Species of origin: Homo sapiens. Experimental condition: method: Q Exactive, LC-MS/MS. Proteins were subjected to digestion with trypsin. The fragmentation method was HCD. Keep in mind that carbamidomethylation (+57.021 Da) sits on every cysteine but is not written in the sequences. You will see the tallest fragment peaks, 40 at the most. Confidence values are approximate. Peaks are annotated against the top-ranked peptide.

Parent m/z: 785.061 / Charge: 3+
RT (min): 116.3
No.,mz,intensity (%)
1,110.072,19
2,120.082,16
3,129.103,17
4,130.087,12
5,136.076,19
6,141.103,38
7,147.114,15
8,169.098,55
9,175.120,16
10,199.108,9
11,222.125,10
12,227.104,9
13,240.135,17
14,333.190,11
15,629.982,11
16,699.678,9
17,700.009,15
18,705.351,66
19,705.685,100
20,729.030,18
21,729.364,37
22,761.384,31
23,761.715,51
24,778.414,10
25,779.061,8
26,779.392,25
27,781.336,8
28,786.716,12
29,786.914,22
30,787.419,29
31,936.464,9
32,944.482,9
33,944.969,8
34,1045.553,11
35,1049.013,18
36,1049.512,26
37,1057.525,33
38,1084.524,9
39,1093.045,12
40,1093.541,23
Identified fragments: 175.120 is y1; 333.190 is y3; 786.914 is y13(2+); 944.482 is y16(2+); 1057.525 is y18(2+); 705.351 is y18(3+); 1093.045 is y19(2+); 729.030 is y19(3+); 761.384 is y20(3+); 169.098 is b2; 240.135 is b3; 781.336 is b8; 778.414 is y13-NH3(2+); 1049.013 is y18-NH3(2+); 1084.524 is y19-NH3(2+); 222.125 is b3-H2O; 141.103 is a2; 779.061 is p-H2O(3+); 779.392 is p-NH3(3+); 705.685 is y18(3+) M+1; 729.364 is y19(3+) M+1; 761.715 is y20(3+) M+1; 787.419 is y13(2+) M+1; 1049.512 is y18-NH3(2+) M+1; 1093.541 is y19(2+) M+1
Sequence: APAPEAEDEEVARRLWAESAR
Certainty: 90%
PTMs: none
Calculated monoisotopic mass: 2352.1458 Da
Cleavages seen: 7 of 20
Protein: Retinol dehydrogenase 13 (RDH13, Q8NBN7)
Residues: 295-315
Species: Homo sapiens
Measured neutral mass: 2352.161 Da